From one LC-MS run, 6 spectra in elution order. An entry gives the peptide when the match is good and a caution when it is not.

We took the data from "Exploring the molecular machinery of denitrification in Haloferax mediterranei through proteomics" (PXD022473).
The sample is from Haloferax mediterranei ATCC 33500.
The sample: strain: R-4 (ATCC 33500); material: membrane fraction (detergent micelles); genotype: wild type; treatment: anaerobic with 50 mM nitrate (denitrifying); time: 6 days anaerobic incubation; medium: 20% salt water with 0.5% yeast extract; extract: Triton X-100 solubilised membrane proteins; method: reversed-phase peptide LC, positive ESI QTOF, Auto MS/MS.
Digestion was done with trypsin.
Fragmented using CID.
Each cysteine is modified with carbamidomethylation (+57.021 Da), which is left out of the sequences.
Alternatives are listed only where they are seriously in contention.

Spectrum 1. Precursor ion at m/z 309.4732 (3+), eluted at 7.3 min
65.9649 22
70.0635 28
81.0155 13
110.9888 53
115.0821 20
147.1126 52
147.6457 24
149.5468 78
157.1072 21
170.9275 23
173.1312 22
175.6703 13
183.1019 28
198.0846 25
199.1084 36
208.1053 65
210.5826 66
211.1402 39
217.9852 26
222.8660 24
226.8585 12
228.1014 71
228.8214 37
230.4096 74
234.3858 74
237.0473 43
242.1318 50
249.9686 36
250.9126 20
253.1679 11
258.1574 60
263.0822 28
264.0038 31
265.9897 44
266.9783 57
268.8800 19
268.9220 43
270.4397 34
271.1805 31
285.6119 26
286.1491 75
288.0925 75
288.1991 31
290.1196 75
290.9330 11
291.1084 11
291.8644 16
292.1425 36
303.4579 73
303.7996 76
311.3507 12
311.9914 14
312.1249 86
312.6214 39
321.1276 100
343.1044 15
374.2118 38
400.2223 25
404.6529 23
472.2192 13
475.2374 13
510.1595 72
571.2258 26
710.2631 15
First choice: READEIR with a calcium ion in place of two protons (+37.947 Da); the site is not settled
How sure: 85%
Fragment assignments: y1-H2O (157.1072), y3++ (228.1014), a2 (258.1574), y2-NH3 (271.1805), y4++ (285.6119), b2 (286.1491), y2 (288.1991), p-NH3+++ (303.7996), y5-H2O++ (312.1249), y5-NH3++ (312.6214), y5++ (321.1276), b4 (472.2192)

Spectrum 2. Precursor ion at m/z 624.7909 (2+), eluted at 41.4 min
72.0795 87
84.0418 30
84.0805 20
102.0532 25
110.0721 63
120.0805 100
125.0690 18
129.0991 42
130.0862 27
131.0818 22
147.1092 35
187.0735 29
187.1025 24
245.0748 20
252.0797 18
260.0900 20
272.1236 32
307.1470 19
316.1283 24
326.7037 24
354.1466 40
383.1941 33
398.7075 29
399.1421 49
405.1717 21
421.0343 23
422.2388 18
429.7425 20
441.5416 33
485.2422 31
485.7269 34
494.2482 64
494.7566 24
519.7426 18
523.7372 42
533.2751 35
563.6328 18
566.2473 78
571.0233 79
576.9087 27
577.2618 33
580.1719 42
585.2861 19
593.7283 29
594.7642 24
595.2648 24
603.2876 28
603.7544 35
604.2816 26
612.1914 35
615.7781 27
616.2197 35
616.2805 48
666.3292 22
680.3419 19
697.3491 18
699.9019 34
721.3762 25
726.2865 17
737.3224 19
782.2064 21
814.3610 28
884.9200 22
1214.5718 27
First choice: no reliable match

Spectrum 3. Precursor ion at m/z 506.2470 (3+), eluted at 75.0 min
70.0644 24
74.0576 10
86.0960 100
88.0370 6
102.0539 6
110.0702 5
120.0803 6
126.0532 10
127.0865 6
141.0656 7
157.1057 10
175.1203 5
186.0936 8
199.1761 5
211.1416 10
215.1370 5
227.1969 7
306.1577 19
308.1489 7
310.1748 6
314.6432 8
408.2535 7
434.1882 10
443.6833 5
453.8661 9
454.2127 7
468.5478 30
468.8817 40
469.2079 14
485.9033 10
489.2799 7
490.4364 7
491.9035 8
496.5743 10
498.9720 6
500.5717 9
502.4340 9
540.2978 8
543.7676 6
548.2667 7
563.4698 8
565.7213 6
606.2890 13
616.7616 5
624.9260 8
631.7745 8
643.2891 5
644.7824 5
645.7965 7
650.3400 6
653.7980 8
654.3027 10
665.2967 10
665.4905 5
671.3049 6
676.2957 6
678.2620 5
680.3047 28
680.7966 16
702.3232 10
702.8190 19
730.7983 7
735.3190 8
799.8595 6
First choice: no peptide assigned

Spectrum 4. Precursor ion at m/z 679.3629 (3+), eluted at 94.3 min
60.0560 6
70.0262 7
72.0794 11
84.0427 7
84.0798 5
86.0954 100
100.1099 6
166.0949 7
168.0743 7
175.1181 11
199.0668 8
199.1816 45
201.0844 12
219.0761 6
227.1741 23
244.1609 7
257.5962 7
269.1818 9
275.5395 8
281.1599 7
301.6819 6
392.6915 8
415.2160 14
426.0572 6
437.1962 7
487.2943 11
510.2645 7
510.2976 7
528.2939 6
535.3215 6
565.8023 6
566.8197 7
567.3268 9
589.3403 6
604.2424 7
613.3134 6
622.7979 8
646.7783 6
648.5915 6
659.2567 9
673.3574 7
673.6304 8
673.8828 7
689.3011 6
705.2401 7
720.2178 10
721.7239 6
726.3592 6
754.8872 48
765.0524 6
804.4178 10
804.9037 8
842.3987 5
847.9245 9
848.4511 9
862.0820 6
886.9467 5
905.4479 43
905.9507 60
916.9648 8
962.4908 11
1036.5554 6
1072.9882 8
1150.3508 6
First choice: unidentified

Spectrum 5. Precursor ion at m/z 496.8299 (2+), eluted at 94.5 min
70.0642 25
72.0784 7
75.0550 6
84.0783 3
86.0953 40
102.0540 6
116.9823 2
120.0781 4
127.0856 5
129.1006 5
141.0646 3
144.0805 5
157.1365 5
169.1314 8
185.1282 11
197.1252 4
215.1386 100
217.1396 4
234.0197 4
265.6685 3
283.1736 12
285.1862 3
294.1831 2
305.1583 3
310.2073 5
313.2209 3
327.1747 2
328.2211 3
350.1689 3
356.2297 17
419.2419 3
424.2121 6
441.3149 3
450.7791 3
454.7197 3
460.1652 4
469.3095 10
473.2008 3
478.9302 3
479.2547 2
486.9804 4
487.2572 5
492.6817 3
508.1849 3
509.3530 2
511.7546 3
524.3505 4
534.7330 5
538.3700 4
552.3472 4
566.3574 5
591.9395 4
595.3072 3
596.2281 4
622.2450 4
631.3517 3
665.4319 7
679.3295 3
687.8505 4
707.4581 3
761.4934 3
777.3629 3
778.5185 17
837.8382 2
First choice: LAK[Carbamyl]IPVLPV
How sure: 85%
Monoisotopic mass: 991.6430 Da
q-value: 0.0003
Fragment assignments: P immonium (70.0642), V immonium (72.0784), L/I immonium (86.0953), a2 (157.1365), b2 (185.1282), y2 (215.1386), y3 (328.2211), b3 (356.2297), a4 (441.3149), b4 (469.3095), y5 (524.3505), a5 (538.3700), b5 (566.3574), b6 (665.4319), b7-NH3 (761.4934), b7 (778.5185)

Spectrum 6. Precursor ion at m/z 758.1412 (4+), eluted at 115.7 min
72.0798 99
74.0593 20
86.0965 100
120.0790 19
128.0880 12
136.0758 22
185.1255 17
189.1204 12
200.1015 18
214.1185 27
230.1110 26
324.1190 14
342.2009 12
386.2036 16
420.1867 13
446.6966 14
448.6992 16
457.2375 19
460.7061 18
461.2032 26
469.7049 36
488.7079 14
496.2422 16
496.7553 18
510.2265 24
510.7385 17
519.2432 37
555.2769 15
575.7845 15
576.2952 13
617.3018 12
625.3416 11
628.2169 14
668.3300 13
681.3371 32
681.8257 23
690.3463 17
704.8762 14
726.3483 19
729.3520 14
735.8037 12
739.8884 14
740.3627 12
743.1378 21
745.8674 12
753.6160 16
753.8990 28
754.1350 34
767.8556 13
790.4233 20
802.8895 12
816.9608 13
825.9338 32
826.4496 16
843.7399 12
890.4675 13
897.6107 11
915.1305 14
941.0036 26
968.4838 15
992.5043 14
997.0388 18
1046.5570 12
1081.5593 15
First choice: not identified